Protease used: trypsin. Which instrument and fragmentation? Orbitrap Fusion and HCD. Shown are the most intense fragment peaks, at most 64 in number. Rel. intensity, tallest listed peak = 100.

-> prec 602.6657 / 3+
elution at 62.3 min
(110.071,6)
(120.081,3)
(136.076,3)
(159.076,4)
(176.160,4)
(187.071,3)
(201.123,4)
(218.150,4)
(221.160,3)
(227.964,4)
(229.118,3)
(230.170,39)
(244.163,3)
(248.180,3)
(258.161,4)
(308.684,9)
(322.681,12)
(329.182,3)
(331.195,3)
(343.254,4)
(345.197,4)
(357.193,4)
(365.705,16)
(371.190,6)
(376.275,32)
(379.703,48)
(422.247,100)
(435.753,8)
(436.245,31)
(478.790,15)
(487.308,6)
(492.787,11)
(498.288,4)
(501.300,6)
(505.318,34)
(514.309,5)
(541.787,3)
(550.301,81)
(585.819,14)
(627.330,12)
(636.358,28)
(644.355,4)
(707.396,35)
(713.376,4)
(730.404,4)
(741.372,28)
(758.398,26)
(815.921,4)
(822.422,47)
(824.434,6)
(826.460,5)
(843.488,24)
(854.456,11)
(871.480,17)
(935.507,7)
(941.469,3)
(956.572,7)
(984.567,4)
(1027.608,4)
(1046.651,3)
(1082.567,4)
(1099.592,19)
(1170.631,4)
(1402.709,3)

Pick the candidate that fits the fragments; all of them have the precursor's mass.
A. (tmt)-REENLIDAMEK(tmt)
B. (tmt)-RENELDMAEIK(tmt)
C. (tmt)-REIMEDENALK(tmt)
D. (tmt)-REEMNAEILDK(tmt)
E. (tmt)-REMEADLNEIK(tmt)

Chosen: A ((tmt)-REENLIDAMEK(tmt)).

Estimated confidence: 99%
Annotation: 376.275: y1 | 505.318: y2 | 636.358: y3 | 707.396: y4 | 822.422: y5 | 935.507: y6 | 258.161: b2²⁺ | 644.355: b3 | 322.681: b3²⁺ | 758.398: b4 | 379.703: b4²⁺ | 871.480: b5 | 436.245: b5²⁺ | 984.567: b6 | 492.787: b6²⁺ | 1099.592: b7 | 550.301: b7²⁺ | 1170.631: b8 | 585.819: b8²⁺ | 487.308: y2-H2O | 345.197: y4-H2O²⁺ | 1402.709: y10-H2O | 498.288: b2-NH3 | 627.330: b3-NH3 | 741.372: b4-NH3 | 371.190: b4-NH3²⁺ | 854.456: b5-NH3 | 1082.567: b7-NH3 | 541.787: b7-NH3²⁺ | 730.404: a4 | 843.488: a5 | 956.572: a6 | 159.076: internal DA-CO | 187.071: internal DA | 201.123: internal ID-CO | 229.118: internal ID | 230.170: tag ion